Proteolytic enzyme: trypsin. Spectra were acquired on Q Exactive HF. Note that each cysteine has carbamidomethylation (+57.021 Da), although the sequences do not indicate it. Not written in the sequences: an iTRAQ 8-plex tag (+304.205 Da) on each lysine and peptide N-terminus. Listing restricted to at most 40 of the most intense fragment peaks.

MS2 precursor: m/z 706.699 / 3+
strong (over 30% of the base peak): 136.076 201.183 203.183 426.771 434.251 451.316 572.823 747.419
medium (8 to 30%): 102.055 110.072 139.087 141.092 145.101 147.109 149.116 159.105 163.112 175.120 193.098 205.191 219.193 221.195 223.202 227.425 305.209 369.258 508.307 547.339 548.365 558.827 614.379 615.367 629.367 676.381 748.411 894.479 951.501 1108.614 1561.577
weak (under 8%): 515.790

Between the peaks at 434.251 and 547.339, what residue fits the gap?
Observed 113.088, residue mass 113.084, matched to leucine or isoleucine (L/I).

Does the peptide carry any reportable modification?
Nope.

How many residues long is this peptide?
13 residues.

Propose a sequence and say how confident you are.
EIEAFGYSSSEYK
Confidence: near certain

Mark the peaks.
102.06 Imm-E, 136.08 Imm-Y, 305.21 intact tag, 434.25 b1, 451.32 y1, 547.34 b2, 614.38 y2, 676.38 b3, 747.42 b4, 894.48 b5, 951.50 b6

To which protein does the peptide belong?
Complement C5 (A0A8C2PES8), residues 1386 to 1398.

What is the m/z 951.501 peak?
mz=951.501; ion=b6; description=the first 6 residues (EIEAFG), charge 1+